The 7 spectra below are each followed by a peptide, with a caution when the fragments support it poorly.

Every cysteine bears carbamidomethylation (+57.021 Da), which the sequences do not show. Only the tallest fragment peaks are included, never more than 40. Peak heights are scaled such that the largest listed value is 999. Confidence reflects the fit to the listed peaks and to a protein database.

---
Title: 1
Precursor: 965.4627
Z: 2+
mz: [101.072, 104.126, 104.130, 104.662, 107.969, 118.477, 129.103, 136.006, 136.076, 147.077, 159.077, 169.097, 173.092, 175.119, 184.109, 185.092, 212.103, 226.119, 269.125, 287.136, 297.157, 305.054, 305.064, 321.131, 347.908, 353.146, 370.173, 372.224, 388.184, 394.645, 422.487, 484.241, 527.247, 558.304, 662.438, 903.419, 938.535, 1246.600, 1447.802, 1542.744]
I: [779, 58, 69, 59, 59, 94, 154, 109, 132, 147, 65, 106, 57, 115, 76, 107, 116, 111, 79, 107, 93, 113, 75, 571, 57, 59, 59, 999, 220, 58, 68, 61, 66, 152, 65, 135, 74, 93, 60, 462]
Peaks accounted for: 101.072 -> immonium Q; 129.103 -> y1-H2O; 159.077 -> b2; 269.125 -> b3-H2O; 287.136 -> b3; 297.157 -> PAQ internal; 370.173 -> b4-H2O; 372.224 -> y3; 388.184 -> b4; 527.247 -> PAQET internal; 558.304 -> y4; 903.419 -> y7; 1246.600 -> y10; 1542.744 -> y13
Proposed sequence: ASQTPAQETLESEWPQK
ID confidence: 90%
Theoretical neutral mass: 1928.9116 Da
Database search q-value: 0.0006
Stretches of unproven order: A1-S2, P5-Q7, E8-L10, E11-E13, P15-K17

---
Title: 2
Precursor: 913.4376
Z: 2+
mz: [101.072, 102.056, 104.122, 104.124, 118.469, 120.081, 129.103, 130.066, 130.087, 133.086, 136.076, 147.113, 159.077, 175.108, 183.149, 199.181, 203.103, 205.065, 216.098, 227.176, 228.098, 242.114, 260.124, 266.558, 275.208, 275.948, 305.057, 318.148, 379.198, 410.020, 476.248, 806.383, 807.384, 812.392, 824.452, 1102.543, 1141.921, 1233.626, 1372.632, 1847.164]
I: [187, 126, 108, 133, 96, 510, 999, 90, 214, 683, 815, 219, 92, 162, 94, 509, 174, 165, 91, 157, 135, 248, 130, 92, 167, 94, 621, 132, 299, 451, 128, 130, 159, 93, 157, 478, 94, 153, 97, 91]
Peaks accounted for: 120.081 -> immonium F; 129.103 -> y1-H2O; 130.087 -> y1-NH3; 136.076 -> immonium Y; 147.113 -> y1; 175.108 -> a2; 203.103 -> b2; 242.114 -> b3-H2O; 260.124 -> b3; 275.208 -> y2; 318.148 -> GM[Oxidation]I internal; 812.392 -> y14++; 824.452 -> y7; 1102.543 -> y9
Proposed sequence: TTGFGM[Oxidation]IYDSLDYAKK
ID confidence: 90%
Theoretical neutral mass: 1824.8604 Da
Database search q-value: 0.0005
Stretches of unproven order: F4-I7, Y8-D9, S10-A14

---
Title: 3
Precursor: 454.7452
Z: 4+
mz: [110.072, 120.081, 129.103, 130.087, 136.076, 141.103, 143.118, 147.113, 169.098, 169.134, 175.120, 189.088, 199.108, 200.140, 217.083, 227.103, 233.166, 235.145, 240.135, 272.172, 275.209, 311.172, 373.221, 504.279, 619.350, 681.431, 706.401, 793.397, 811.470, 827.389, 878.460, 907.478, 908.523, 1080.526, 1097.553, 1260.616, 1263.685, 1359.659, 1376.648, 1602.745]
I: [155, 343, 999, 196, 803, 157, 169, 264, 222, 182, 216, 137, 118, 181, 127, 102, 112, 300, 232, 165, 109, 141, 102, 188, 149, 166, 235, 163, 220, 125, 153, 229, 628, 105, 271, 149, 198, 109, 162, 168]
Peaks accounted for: 129.103 -> y1-H2O; 130.087 -> y1-NH3; 147.113 -> y1; 189.088 -> a2; 200.140 -> y2-H2O; 217.083 -> b2; 811.470 -> y8; 908.523 -> y9
Proposed sequence: SEAAPAAPAAAPPAEKAPAK
ID confidence: 60%

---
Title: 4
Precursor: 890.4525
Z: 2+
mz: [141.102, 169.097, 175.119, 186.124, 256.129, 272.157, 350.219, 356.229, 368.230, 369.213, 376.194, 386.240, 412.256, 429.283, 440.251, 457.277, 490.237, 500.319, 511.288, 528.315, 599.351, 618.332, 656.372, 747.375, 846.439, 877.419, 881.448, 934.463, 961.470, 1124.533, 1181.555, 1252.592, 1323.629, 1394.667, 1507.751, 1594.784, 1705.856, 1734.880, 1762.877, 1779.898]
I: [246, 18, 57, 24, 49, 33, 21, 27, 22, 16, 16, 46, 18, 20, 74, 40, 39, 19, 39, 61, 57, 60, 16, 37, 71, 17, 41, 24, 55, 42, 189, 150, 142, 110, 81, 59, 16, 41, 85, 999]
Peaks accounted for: 169.097 -> b2-NH3; 175.119 -> y1; 186.124 -> b2; 256.129 -> b3-NH3; 368.230 -> b4-H2O; 369.213 -> b4-NH3; 386.240 -> b4; 881.448 -> prec-H2O++; 961.470 -> b9; 1394.667 -> y13; 1507.751 -> y14; 1594.784 -> y15; 1779.898 -> prec
Proposed sequence: KGSISSTWNQTGTVTGR
ID confidence: 90%
Theoretical neutral mass: 1778.8911 Da
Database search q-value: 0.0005
Stretches of unproven order: K1-G2, S5-N9, Q10-G16

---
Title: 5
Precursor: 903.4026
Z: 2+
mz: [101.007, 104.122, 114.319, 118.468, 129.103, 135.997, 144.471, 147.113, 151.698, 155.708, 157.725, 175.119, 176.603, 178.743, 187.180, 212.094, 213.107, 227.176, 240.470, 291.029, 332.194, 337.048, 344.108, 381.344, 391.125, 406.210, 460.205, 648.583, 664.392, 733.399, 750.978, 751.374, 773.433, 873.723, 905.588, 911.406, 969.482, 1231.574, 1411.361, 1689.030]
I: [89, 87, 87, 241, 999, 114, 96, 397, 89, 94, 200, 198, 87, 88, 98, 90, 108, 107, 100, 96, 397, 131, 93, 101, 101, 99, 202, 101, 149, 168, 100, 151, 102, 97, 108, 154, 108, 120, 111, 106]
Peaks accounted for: 129.103 -> y1-H2O; 147.113 -> y1; 332.194 -> y3; 460.205 -> b4; 751.374 -> y7; 969.482 -> y9; 1231.574 -> y11
Proposed sequence: KSEDDFDFAGSFQGQK
ID confidence: 90%
Theoretical neutral mass: 1804.7904 Da
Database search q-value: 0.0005
Stretches of unproven order: K1-D4, F6-D7, F8-A9, G10-Q13, G14-Q15

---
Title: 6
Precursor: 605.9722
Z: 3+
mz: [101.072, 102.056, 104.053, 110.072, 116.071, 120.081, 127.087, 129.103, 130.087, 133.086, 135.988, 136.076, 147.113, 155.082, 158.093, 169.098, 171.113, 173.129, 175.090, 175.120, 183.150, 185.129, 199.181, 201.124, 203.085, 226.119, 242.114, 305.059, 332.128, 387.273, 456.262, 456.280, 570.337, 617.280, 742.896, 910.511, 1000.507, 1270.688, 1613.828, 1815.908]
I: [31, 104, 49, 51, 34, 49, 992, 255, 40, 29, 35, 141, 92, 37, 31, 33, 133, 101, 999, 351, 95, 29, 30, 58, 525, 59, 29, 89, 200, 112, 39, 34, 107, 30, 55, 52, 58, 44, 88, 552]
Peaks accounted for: 102.056 -> immonium E; 104.053 -> immonium M; 158.093 -> y1-NH3; 175.090 -> a2; 175.120 -> y1; 203.085 -> b2; 332.128 -> b3; 387.273 -> y3; 456.280 -> y7++; 742.896 -> y12++; 1270.688 -> y10; 1613.828 -> y13; 1815.908 -> prec
Proposed sequence: AMEVDTEERPRDLVR
ID confidence: 90%
Theoretical neutral mass: 1814.8945 Da
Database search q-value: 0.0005
Stretches of unproven order: A1-M2, V4-D5, T6-E8, R9-D12, L13-V14

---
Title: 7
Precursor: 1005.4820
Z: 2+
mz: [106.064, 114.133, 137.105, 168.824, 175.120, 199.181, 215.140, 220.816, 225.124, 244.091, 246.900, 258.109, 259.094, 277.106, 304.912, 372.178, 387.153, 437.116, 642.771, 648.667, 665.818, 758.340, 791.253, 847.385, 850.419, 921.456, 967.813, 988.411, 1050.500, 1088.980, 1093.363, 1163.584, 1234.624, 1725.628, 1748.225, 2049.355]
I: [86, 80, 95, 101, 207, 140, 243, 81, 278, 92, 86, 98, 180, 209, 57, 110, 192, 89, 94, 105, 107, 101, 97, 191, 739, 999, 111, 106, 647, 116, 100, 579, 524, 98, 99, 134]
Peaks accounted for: 175.120 -> y1; 215.140 -> a2; 225.124 -> b2-H2O; 258.109 -> EQ internal; 259.094 -> EE internal; 372.178 -> b3; 387.153 -> EEQ internal; 758.340 -> b6-H2O; 847.385 -> b7; 850.419 -> y9; 921.456 -> y10; 1050.500 -> y11; 1163.584 -> y12; 1234.624 -> y13
Proposed sequence: ELEEQFALEAGGYQAGAAR
ID confidence: 90%
Theoretical neutral mass: 2008.9490 Da
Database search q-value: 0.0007
Stretches of unproven order: E1-E3, E4-F6, G11-A18

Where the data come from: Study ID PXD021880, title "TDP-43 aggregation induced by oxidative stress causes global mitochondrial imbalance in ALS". The sample derives from Mus musculus. The protease here was trypsin. The instrument used was Q Exactive HF. Fragments with a clear isotope pattern were recalculated as singly charged ions.